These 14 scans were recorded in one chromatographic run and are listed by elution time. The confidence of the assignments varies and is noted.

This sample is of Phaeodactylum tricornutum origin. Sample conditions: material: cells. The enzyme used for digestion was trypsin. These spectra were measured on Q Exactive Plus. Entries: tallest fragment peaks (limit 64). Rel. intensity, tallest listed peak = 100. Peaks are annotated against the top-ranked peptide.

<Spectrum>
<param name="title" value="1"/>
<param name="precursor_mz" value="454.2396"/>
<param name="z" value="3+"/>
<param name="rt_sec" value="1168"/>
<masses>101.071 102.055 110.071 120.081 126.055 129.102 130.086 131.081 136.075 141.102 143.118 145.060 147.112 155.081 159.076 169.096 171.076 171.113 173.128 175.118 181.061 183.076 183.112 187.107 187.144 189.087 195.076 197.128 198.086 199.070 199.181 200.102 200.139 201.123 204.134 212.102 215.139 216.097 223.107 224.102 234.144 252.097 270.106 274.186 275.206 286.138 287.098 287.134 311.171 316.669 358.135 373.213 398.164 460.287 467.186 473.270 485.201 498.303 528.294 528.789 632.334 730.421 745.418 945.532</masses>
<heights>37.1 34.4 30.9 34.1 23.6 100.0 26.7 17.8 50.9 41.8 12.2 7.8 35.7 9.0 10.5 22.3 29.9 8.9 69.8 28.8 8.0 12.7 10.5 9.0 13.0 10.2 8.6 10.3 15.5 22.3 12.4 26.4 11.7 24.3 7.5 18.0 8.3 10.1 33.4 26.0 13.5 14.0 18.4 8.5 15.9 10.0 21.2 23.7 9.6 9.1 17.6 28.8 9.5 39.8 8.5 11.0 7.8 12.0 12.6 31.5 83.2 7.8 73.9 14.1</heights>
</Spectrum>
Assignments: 129.102 = y1-H2O; 632.334 = y6; 745.418 = y7; 460.287 = y5; 101.071 = imm. Q; 147.112 = y1; 102.055 = a1; 528.789 = y10-NH3++; 373.213 = y7++; 130.086 = y1-NH3; 287.134 = internal-SAQ; 199.070 = b2-H2O; 287.098 = internal-D[+57.0215]GG; 270.106 = b3-H2O; 358.135 = internal-D[+57.0215]GGA; 275.206 = y2; 945.532 = y9; 528.294 = y10-H2O++; 473.270 = y9++; 189.087 = a2; 398.164 = b4-H2O; 316.669 = y6++; 485.201 = b5-H2O
First choice: ESAQSIID[+57.0215]GGAKK
Confidence in the match: 75%

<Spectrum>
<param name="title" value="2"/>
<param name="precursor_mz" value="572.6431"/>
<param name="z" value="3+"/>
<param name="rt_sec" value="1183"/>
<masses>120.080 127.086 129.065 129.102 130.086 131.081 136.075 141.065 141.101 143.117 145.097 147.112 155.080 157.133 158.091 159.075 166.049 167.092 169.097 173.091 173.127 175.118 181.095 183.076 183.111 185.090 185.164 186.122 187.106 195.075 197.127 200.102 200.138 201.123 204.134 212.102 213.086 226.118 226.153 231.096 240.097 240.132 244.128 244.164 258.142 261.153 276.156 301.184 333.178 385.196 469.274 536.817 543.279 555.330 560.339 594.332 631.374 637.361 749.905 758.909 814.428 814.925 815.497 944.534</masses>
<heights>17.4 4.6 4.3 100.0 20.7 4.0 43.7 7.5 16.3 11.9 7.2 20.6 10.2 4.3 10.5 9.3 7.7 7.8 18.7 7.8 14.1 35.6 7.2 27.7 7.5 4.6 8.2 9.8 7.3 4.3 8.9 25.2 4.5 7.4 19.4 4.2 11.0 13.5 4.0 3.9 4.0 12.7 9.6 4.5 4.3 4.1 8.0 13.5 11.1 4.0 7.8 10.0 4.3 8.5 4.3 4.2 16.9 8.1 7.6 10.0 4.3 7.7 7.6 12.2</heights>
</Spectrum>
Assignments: 129.102 = y1-H2O; 183.076 = b2-NH3; 200.102 = b2; 130.086 = y1-NH3; 147.112 = y1; 631.374 = y5; 944.534 = y8; 758.909 = y13++; 536.817 = y9++; 276.156 = y2; 814.925 = y14-NH3++ isotope; 815.497 = y7; 749.905 = y13-H2O++; 543.279 = b10++; 814.428 = y14-NH3++; 258.142 = y2-H2O; 560.339 = y4; 594.332 = y10++
First choice: AQETVDKEAIAK[+57.0215]VEK
Confidence in the match: 45%
Competing matches: AQETVDKEAIAKVE[+57.0215]K [25%]

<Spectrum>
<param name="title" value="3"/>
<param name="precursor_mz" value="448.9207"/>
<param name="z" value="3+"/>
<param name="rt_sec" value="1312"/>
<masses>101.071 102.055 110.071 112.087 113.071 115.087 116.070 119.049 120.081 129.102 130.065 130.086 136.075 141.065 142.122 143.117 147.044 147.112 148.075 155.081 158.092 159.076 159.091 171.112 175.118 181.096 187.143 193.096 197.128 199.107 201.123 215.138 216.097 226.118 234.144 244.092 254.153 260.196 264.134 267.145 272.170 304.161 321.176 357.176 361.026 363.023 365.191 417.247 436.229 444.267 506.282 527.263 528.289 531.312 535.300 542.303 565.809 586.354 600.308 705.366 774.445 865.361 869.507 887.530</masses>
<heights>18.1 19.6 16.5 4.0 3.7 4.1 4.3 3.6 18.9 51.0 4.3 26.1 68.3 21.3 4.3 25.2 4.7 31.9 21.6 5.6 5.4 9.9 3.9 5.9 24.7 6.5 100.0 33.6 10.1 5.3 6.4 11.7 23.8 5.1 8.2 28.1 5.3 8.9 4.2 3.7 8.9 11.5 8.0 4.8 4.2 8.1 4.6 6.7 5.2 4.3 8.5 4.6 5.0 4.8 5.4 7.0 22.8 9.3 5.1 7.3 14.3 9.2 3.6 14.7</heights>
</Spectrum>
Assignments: 187.143 = a2; 129.102 = y1-H2O; 147.112 = y1; 130.086 = y1-NH3; 565.809 = y10++; 887.530 = y8; 774.445 = y7; 215.138 = b2; 197.128 = b2-H2O; 234.144 = y2; 321.176 = y3; 528.289 = y9-H2O++; 531.312 = y5; 357.176 = internal-LGE[+57.0215]; 444.267 = y8++; 112.087 = imm. R-NH3
First choice: TLGE[+57.0215]ISRPISSK
Confidence in the match: 70%

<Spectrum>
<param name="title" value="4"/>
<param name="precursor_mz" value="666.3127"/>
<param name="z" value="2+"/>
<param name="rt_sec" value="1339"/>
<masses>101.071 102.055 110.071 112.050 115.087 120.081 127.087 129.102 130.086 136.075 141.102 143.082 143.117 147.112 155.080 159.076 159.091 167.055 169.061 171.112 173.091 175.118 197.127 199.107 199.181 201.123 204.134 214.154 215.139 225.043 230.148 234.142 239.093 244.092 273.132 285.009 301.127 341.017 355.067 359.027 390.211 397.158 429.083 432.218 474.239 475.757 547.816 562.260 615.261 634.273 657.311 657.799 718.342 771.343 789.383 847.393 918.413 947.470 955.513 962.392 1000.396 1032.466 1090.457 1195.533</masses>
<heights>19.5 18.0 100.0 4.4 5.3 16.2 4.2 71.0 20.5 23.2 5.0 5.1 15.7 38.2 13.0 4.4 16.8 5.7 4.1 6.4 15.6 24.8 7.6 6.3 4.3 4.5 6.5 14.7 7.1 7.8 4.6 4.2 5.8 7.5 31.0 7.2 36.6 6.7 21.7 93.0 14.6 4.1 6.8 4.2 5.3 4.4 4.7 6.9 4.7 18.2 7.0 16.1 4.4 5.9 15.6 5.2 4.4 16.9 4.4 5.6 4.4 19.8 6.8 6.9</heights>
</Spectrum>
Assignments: 175.118 = y1; 101.071 = a1; 634.273 = y5; 657.799 = p-NH3++; 214.154 = a2; 657.311 = p-H2O++; 1090.457 = y10; 962.392 = y8; 847.393 = y7; 432.218 = y3
First choice: QLGADNVSDE[+57.0215]AR
Confidence in the match: 35%

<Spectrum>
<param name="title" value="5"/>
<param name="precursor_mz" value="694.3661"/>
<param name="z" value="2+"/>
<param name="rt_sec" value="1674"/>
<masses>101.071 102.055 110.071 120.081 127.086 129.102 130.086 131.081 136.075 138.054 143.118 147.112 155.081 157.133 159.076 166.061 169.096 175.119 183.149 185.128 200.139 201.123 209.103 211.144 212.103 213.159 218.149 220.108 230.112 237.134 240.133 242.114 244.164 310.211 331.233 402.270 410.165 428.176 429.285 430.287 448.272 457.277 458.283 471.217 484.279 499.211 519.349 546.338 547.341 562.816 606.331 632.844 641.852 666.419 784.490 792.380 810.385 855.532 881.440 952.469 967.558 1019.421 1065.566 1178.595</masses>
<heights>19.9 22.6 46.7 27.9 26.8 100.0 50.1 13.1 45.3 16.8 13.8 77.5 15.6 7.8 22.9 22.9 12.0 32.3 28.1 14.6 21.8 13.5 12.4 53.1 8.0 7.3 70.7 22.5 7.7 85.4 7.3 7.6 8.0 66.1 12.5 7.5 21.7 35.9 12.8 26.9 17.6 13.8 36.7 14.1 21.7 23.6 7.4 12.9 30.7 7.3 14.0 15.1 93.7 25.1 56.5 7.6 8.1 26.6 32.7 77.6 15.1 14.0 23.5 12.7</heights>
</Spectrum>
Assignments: no ion series assigned
First choice: no peptide assigned

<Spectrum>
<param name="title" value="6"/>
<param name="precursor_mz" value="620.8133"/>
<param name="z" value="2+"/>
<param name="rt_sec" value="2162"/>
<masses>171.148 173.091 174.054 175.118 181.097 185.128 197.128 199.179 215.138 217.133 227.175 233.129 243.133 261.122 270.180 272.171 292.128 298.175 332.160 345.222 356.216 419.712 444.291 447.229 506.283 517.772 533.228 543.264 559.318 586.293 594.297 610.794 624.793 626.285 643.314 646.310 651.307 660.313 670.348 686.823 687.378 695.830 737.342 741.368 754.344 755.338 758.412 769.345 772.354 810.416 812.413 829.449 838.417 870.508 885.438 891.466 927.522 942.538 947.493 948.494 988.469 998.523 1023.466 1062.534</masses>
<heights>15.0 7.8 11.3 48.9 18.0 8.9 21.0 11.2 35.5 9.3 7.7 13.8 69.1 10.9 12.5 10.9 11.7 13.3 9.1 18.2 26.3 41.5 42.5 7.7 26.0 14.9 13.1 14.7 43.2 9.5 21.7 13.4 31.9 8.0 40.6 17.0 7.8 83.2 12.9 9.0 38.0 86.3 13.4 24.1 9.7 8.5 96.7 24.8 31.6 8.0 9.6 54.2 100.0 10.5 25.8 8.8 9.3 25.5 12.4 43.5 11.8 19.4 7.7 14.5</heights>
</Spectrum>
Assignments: 838.417 = y7; 175.118 = y1; 419.712 = y7++; 741.368 = y6; 594.297 = y5; 517.772 = y9-H2O++; 447.229 = y4
First choice: [+57.0215]-MTLPFFSNAR
Confidence in the match: 65%

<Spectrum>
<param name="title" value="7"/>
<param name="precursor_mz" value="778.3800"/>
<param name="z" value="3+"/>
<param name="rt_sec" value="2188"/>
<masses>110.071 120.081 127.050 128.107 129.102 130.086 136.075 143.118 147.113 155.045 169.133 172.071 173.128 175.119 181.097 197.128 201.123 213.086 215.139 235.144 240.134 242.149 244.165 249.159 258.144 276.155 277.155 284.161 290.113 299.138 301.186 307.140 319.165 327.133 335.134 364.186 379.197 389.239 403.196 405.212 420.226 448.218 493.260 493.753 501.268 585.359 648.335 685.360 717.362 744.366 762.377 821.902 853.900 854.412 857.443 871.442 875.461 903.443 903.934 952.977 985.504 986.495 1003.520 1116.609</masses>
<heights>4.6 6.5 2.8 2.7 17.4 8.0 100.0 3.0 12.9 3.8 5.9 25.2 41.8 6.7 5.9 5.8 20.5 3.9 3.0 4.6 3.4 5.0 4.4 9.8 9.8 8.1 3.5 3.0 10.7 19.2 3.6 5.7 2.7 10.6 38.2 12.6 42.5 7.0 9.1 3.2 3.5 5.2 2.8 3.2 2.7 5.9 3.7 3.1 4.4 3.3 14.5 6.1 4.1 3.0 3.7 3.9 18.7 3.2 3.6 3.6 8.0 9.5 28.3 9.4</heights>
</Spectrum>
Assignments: 136.075 = imm. Y; 173.128 = a2; 201.123 = b2; 129.102 = y1-H2O; 147.113 = y1; 364.186 = b3; 258.144 = y2-H2O; 276.155 = y2; 130.086 = y1-NH3; 389.239 = y3; 821.902 = y16-CH4SO++; 585.359 = y5; 717.362 = y13++; 853.900 = y16++; 871.442 = y17-CH4SO++; 903.443 = y17++; 685.360 = y13-CH4SO++; 284.161 = internal-SPV
First choice: SIYYVTGDGRENASM[+15.9949]SPVIEK selected as M+1
Confidence in the match: 90%

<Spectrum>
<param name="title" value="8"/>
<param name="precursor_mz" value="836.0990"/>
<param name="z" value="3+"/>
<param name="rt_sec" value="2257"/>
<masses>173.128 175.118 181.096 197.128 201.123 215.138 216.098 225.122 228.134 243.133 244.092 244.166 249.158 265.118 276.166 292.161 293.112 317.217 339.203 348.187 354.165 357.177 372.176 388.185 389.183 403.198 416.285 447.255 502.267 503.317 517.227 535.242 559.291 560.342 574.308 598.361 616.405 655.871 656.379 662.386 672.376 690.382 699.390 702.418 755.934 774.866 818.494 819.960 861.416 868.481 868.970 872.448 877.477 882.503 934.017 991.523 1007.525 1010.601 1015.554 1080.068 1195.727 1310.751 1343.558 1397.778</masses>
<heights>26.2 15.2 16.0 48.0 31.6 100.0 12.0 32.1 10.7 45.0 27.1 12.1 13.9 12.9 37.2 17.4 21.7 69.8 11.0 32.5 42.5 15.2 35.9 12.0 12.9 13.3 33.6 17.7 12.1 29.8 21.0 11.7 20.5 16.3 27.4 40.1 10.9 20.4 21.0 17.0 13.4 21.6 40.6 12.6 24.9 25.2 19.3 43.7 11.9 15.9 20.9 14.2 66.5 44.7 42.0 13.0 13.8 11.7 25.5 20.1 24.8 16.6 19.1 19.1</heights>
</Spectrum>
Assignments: 215.138 = a2; 243.133 = b2; 354.165 = b3-H2O; 699.390 = y14-H2O++; 372.176 = b3; 348.187 = y4; 225.122 = b2-H2O; 244.092 = internal-DGA; 517.227 = b4-H2O; 1080.068 = b20++; 1397.778 = y14-H2O; 447.255 = y5; 560.342 = y6; 357.177 = internal-LDGA; 702.418 = y8; 535.242 = b4
First choice: ELEYLDGAISNGKK[+58.0055]PMAAIVGGSK
Confidence in the match: 20%
Competing matches: ELEYLDGAISNGK[+58.0055]KPMAAIVGGSK [15%]

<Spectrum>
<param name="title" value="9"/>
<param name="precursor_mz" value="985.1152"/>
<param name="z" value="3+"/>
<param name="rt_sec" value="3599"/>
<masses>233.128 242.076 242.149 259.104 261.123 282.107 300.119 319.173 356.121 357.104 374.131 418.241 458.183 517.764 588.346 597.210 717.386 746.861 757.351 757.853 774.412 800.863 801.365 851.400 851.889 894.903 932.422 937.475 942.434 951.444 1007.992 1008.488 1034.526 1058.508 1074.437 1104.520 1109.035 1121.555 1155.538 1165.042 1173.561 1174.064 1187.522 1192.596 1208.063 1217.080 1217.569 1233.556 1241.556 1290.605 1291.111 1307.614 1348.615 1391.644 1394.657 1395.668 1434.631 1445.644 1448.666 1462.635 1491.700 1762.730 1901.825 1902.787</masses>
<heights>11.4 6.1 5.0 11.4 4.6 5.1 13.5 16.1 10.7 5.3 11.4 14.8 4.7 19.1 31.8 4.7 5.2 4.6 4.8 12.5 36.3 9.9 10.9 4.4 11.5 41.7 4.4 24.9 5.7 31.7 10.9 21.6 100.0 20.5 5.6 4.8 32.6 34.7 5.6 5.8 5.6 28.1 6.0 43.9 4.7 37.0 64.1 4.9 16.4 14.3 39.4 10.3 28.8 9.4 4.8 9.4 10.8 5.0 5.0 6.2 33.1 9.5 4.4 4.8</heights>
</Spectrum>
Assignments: no ion series assigned
First choice: unassigned

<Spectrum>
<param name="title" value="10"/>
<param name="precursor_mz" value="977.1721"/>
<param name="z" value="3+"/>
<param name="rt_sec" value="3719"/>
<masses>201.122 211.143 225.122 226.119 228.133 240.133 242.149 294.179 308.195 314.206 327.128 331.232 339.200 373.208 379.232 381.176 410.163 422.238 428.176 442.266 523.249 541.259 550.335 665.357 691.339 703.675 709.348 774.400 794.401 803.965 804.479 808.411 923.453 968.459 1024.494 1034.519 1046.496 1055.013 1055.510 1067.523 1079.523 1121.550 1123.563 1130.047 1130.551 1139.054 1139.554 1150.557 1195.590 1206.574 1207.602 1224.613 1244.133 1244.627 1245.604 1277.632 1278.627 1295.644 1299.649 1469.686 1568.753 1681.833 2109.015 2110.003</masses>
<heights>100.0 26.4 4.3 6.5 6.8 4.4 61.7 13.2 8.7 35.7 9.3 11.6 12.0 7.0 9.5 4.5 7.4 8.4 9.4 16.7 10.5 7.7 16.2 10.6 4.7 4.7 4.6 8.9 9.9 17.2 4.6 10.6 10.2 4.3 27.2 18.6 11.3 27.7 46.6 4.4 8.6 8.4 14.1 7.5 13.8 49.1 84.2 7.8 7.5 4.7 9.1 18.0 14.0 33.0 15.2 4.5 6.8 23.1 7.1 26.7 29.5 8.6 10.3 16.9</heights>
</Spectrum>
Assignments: 201.122 = b2; 1139.554 = y20++; 242.149 = internal-LQ; 1055.510 = y18++; 314.206 = b3; 1244.627 = y22++; 1024.494 = y8; 211.143 = internal-PL; 1295.644 = y11; 1224.613 = y10; 2110.003 = y18; 442.266 = b4; 550.335 = y4; 1245.604 = b23-H2O++; 1123.563 = y9; 1130.551 = y20-H2O++; 294.179 = y2; 339.200 = internal-LQP; 1046.496 = y18-H2O++; 665.357 = y5; 923.453 = y7; 794.401 = y6; 379.232 = internal-PLPA; 327.128 = internal-PDN; 1207.602 = y10-NH3; 308.195 = internal-PLP; 422.238 = y3; 1299.649 = y23-H2O++; 373.208 = internal-ATVT; 1278.627 = y11-NH3; 226.119 = internal-QP; 381.176 = internal-PAPD; 1277.632 = y11-H2O
First choice: TVLQPLPAPDNT[+27.9949]IVM[+15.9949]ATVTEEDKQFK
Confidence in the match: 80%

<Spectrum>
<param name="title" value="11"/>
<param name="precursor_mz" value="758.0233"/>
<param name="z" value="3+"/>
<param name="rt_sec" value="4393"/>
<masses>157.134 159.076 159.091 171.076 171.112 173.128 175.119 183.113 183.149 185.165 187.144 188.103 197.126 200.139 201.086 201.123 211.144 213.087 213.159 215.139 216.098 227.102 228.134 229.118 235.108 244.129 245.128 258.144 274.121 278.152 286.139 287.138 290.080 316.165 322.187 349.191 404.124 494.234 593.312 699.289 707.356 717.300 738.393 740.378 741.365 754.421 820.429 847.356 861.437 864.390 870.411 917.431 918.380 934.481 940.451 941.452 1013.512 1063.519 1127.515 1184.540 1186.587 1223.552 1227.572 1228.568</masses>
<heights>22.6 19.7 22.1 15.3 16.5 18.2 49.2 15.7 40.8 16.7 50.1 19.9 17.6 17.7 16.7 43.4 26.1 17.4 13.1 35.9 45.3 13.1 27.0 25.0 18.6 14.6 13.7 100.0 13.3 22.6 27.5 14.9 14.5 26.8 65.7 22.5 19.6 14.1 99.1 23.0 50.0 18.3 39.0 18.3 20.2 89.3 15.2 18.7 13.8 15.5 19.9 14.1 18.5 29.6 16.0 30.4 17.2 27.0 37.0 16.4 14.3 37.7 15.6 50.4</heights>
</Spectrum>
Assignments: 593.312 = y5; 707.356 = y6; 216.098 = b2; 1223.552 = y10; 934.481 = y8; 1063.519 = y9; 316.165 = internal-PFA; 699.289 = b7-H2O; 278.152 = y2; 349.191 = y3; 188.103 = a2; 404.124 = internal-C[+57.0215]EN; 847.356 = b8-NH3; 918.380 = b9-NH3; 717.300 = b7; 820.429 = y7; 287.138 = b3
First choice: NTAEETAFAIC[+57.0215]ENINPFAMK selected as M+1
Confidence in the match: 99%

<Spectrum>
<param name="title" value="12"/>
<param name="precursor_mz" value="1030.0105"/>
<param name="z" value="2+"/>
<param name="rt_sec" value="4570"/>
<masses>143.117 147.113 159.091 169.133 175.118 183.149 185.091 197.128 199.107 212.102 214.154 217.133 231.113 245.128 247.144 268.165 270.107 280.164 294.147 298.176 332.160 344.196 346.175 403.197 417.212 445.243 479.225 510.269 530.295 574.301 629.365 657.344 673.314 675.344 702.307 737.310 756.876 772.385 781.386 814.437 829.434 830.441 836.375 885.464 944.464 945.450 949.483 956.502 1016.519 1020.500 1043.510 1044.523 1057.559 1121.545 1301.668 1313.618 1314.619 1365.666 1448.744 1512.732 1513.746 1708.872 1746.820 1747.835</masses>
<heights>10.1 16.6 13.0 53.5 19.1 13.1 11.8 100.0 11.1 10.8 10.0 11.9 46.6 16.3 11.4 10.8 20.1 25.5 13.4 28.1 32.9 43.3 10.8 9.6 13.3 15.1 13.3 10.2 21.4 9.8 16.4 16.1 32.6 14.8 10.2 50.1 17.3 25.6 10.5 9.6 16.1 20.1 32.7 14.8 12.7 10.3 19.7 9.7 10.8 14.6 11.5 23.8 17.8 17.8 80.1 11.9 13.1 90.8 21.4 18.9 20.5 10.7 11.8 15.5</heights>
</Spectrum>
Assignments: 1365.666 = y12; 1301.668 = y12-CH4SO; 737.310 = y6; 231.113 = b2-H2O; 344.196 = internal-PVF; 332.160 = b3-H2O; 836.375 = y7; 673.314 = y6-CH4SO; 298.176 = internal-TPV; 772.385 = y7-CH4SO; 280.164 = internal-TPV-H2O; 1448.744 = y13-CH4SO; 530.295 = internal-PFTAI; 1513.746 = y13 isotope; 1512.732 = y13; 1121.545 = y10; 756.876 = y13++; 147.113 = y1; 629.365 = internal-PFTAIV; 1747.835 = b16-NH3; 445.243 = internal-TPVF; 675.344 = b6-H2O; 885.464 = y8-CH4SO; 1020.500 = y9; 294.147 = y2; 417.212 = internal-PFTA; 346.175 = internal-PFT; 956.502 = y9-CH4SO
First choice: FTTPVFPFTAIVGQEEM[+15.9949]K selected as M+1
Confidence in the match: 90%

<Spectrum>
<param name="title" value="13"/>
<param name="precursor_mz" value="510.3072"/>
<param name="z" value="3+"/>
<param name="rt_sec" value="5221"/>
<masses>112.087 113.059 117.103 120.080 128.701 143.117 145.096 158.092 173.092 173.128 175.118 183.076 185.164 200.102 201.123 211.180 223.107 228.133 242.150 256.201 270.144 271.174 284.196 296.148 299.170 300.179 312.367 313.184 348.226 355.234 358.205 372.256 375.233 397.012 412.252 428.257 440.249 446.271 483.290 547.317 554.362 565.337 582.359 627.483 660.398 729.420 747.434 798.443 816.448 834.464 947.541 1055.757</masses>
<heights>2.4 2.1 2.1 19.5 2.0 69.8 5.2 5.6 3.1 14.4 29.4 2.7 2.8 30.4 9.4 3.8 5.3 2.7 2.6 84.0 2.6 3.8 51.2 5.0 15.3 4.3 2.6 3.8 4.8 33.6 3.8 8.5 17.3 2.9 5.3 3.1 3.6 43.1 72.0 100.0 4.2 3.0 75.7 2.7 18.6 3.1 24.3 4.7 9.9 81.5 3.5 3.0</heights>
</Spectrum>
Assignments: 547.317 = y5; 256.201 = a2; 834.464 = y8; 582.359 = b5; 483.290 = b4; 143.117 = a1; 284.196 = b2; 446.271 = y4; 355.234 = b3; 200.102 = internal-AQ; 175.118 = y1; 747.434 = y7; 660.398 = y6; 375.233 = y3; 299.170 = internal-AQV; 173.128 = internal-IS-CO; 816.448 = y8-H2O; 201.123 = internal-IS; 158.092 = y1-NH3; 412.252 = internal-IAQV; 145.096 = internal-TA-CO; 554.362 = a5; 271.174 = y2-NH3; 313.184 = internal-IAQ; 358.205 = y3-NH3; 947.541 = y9; 729.420 = y7-H2O; 173.092 = internal-TA; 428.257 = y4-H2O; 565.337 = b5-NH3; 228.133 = internal-QV; 112.087 = imm. R-NH3
First choice: [+57.0215]-LIAQVISSLTASLR
Confidence in the match: 75%

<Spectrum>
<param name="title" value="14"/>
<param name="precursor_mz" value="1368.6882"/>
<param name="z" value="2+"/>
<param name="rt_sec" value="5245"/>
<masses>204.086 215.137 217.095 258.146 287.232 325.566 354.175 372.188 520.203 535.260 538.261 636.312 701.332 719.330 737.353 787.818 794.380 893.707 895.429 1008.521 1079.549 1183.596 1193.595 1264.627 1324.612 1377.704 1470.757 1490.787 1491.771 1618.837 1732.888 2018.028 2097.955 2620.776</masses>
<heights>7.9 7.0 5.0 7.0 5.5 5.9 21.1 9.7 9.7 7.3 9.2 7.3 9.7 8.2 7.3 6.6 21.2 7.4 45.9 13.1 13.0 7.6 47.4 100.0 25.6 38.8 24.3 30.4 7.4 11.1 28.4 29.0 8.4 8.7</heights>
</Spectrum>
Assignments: 1264.627 = y12; 1193.595 = y11; 895.429 = y8; 1377.704 = y13; 1490.787 = y14; 2018.028 = y19; 1732.888 = y16; 794.380 = y7; 354.175 = b3-H2O; 1008.521 = y9; 1079.549 = y10; 1618.837 = y15; 372.188 = b3; 701.332 = b6-H2O; 520.203 = internal-PSYGD; 538.261 = b5-H2O; 719.330 = b6; 636.312 = y5; 737.353 = y6; 535.260 = y4; 215.137 = internal-IT; 258.146 = b2
First choice: [+57.0215]-LSNPSYGDLNQLIANAITGTTC[+57.0215]SLR
Confidence in the match: 70%